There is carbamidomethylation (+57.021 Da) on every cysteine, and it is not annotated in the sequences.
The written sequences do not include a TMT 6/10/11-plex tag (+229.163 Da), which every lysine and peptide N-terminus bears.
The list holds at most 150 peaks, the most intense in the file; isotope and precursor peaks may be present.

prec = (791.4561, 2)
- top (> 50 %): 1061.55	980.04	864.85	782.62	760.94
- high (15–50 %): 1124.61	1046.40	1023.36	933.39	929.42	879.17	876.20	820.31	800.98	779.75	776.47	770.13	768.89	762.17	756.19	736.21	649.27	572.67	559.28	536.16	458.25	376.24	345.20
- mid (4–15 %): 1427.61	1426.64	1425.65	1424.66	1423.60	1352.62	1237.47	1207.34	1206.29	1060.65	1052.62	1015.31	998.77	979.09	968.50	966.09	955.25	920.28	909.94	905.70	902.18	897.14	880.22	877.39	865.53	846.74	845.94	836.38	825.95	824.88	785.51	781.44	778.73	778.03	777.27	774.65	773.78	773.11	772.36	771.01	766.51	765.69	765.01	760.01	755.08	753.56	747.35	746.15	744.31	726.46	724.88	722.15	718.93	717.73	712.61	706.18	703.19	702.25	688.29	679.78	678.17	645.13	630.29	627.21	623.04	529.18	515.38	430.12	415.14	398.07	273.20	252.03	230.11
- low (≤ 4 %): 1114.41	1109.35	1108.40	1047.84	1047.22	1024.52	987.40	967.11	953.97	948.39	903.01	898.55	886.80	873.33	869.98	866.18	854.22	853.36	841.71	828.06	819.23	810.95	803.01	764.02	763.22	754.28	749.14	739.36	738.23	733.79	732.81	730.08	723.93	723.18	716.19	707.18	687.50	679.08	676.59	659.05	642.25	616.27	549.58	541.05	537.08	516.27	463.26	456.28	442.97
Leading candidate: DITFNIICK 99%
Mods: only the fixed ones | Chemical formula: C66[13C]8H122N14[15N]2O19S | Precursor mass error: -1.6 ppm | Explained intensity: 24% | Bonds covered: 8 of 8 | Protein match: Ephrin type-A receptor 3 (Epha3, P29319) | Taxon: Mus musculus | Precursor neutral mass: 1580.898 Da | Order not shown by the fragments: none
Peak assignments:
y1	376.24
y2	536.16
y3	649.27
y5	876.20
y6	1023.36
y7	1124.61
y8	1237.47
b1	345.20
b2	458.25
b3	559.28
b4	706.18
b5	820.31
b6	933.39
b7	1046.40
b4-H2O	688.29
a2	430.12
precursor-H2O^2	782.62
y2 13C	537.08
b4 13C	707.18
y5 13C	877.39
y6 13C	1024.52
b7 13C	1047.22

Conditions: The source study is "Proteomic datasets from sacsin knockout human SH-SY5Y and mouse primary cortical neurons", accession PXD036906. Derived from Mus musculus. Proteins were cut into peptides with trypsin. Fragmentation was carried out by CID. Low-resolution MS/MS; allow 0.5 m/z on fragment masses.